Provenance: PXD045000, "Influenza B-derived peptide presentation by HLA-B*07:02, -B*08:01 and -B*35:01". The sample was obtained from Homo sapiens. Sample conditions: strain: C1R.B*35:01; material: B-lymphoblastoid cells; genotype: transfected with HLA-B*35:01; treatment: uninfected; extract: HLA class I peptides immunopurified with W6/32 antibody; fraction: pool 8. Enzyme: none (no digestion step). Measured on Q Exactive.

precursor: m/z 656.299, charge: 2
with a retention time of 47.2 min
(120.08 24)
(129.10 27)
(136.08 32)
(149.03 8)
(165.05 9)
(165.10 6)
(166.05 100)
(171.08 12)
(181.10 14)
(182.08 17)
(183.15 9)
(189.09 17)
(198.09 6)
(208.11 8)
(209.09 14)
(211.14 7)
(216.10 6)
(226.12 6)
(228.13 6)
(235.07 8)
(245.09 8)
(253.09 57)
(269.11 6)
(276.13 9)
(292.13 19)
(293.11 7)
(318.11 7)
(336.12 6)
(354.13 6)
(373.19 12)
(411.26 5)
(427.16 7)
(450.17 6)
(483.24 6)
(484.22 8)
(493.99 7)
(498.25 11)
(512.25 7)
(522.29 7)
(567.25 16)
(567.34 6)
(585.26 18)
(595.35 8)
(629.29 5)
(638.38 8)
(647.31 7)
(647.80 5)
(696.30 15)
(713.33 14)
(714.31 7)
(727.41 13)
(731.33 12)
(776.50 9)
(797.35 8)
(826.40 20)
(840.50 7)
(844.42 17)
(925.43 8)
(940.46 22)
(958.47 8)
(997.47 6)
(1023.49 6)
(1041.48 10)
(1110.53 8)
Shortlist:
1) QPFQTELNTSM[Oxidation] (confident)
PTMs: oxidation on M11
Molecular formula: C55H86N14O21S
Calculated mass: 1310.5813 Da
Taxon: Homo sapiens
Observed mass: 1310.583 Da
Order not shown by the fragments: Q1-P2, Q4-E6
Ion assignments: 120.08 [F immonium]; 166.05 [y1+]; 189.09 [y2-CH4SO+]; 198.09 [NT-H2O internal]; 208.11 [b2-H2O+]; 209.09 [b2-NH3+]; 216.10 [NT internal]; 226.12 [b2+]; 228.13 [LN internal]; 235.07 [y2-H2O+]; 253.09 [y2+]; 276.13 [FQ internal]; 336.12 [y3-H2O+]; 354.13 [y3+]; 373.19 [b3+]; 450.17 [y4-H2O+]; 483.24 [b4-H2O+]; 484.22 [b4-NH3+]; 585.26 [b5-NH3+]; 713.33 [b6-H2O+]; 714.31 [b6-NH3+]; 731.33 [b6+]; 826.40 [b7-H2O+]; 844.42 [b7+]; 940.46 [b8-H2O+]; 958.47 [b8+]